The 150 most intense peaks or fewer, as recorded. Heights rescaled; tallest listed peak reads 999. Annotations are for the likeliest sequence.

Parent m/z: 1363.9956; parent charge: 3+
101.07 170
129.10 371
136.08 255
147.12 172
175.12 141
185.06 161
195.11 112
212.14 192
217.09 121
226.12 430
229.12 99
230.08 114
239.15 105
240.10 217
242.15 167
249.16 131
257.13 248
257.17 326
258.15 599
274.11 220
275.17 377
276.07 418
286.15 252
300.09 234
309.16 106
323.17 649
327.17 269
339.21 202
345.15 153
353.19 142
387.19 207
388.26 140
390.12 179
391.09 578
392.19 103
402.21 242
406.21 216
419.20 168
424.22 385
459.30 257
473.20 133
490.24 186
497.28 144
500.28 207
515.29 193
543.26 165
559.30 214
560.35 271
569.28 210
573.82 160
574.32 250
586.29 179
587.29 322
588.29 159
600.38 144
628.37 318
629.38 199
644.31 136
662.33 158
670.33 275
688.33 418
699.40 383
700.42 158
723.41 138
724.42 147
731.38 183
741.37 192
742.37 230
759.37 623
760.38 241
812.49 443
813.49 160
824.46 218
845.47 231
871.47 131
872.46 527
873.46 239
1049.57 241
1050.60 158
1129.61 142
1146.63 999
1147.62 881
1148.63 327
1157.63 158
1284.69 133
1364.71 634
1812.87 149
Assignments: [(147.12, "y1"), (275.17, "y2"), (388.26, "y3"), (459.30, "y4"), (560.35, "y5"), (723.41, "y6"), (824.46, "y7"), (1049.57, "y9"), (1146.63, "y10"), (573.82, "y10^2+"), (1812.87, "y17"), (402.21, "b4"), (515.29, "b5"), (258.15, "b5^2+"), (628.37, "b6"), (699.40, "b7"), (812.49, "b8"), (1284.69, "b12"), (129.10, "y1-18"), (257.17, "y2-18"), (1129.61, "y10-17"), (212.14, "b2-18"), (497.28, "b5-18"), (600.38, "a6"), (230.08, "internal DGG"), (274.11, "internal TGD"), (286.15, "internal GDL"), (309.16, "internal PQT-18"), (323.17, "internal PPQ"), (327.17, "internal PQT"), (345.15, "internal SEQ"), (387.19, "internal TGDL"), (391.09, "internal DC(cam)D"), (392.19, "internal DYL"), (473.20, "internal SEQQ"), (490.24, "internal PQTY"), (587.29, "internal PPQTY"), (101.07, "immonium Q"), (136.08, "immonium Y"), (629.38, "b6 iso1"), (813.49, "b8 iso1"), (1147.62, "y10 iso1"), (1148.63, "y10 iso2")]
First choice: KTGDLLALSEQQLVDC(cam)DYLDGGC(cam)DGGYPPQTYTAIQK
Confidence in the match: 0.90
PTMs: carbamidomethylation on C16 and carbamidomethylation on C23 | Formula: C176H273N45O63S2 | Theoretical neutral mass: 4088.8983 Da | Matched intensity: 54% | Measured neutral mass: 4088.965 Da

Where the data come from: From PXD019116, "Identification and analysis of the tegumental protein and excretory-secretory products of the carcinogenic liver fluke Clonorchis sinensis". Species listed for the study: Rattus norvegicus and Clonorchis sinensis. Sample conditions: time: adult stage. For digestion, trypsin was used. Instrument = LTQ Orbitrap Elite.